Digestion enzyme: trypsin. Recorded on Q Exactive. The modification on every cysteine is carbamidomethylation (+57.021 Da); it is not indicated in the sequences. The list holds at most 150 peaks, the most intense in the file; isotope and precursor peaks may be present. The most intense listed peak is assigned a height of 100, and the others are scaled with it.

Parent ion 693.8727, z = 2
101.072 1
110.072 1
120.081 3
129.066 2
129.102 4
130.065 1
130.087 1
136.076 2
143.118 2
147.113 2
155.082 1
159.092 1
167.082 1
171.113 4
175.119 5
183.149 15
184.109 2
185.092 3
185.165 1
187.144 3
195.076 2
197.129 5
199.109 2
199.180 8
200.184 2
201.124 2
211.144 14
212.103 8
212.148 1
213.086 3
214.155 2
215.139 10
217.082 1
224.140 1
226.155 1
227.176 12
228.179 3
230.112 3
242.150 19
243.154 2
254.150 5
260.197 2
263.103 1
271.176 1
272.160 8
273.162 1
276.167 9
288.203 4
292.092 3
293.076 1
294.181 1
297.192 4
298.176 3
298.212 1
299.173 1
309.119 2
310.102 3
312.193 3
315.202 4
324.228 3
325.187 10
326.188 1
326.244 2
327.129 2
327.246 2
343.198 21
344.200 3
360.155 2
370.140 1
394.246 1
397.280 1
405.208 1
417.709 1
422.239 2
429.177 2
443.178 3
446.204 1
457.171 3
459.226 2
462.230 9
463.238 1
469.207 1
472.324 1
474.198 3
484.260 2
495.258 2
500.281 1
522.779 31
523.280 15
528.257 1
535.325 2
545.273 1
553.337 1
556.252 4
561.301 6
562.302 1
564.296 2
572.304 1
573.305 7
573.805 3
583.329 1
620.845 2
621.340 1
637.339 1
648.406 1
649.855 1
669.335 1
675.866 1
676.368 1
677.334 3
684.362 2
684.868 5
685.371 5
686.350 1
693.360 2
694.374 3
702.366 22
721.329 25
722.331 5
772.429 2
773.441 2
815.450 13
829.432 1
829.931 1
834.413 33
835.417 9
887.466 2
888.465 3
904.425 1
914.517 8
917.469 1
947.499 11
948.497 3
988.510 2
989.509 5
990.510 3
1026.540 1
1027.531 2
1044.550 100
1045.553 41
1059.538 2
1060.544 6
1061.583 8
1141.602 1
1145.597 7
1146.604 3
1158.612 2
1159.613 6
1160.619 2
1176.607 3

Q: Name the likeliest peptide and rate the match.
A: AGLTPIICVGETR
Chance of being right: 0.99

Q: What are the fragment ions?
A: 1044.550: y9+, 1045.553: y9+ M+1, 834.413: y7+, 522.779: y9++, 721.329: y6+, 343.198: b4+, 242.150: b3+, 523.280: y9++ M+1, 183.149: int PI-CO, 211.144: int PI, 227.176: int II, 947.499: y8+, 215.139: int LT, 325.187: b4-H2O+, 835.417: y7+ M+1, 462.230: y4+, 276.167: y2+, 199.180: int II-CO, 272.160: int GLT, 573.305: y10++, 1145.597: y10+, 561.301: y5+, 197.129: int LT-H2O, 722.331: y6+ M+1, 175.119: y1+, 254.150: int GLT-H2O, 685.371: prec-H2O++ M+1, 684.868: prec-H2O++, 171.113: int GL, 315.202: a4+, 187.144: int LT-CO, 1146.604: y10+ M+1, 324.228: int PII, 573.805: y10++ M+1, 312.193: int LTP, 948.497: y8+ M+1, 344.200: b4+ M+1, 228.179: int II M+1, 143.118: int GL-CO, 422.239: b5-H2O+, 214.155: a3+, 620.845: y11-H2O++, 564.296: y10-H2O++, 200.184: int II-CO M+1, 535.325: b6-H2O+, 1027.531: y9-NH3+, 243.154: b3+ M+1, 129.066: b2+, 484.260: int PIIC, 199.109: int TP, 326.188: b4-H2O+ M+1, 583.329: int PIICV, 562.302: y5+ M+1, 212.148: int PI M+1, 463.238: y4+ M+1, 405.208: y3+, 553.337: b6+, 417.709: y7++, 648.406: b7-H2O+, 294.181: int LTP-H2O, 224.140: b3-H2O+, 1026.540: y9-H2O+, 101.072: a2+, 273.162: int GLT M+1
Likely also present: NPDFVLPSEEIK, 2+, precursor 694.36. Ions: 147.113: y1+, 212.103: b2+, 260.197: y2+, 327.129: b3+, 474.198: b4+, 686.350: b6+, 702.366: y6+, 815.450: y7+, 914.517: y8+, 1061.583: y9+, 1176.607: y10+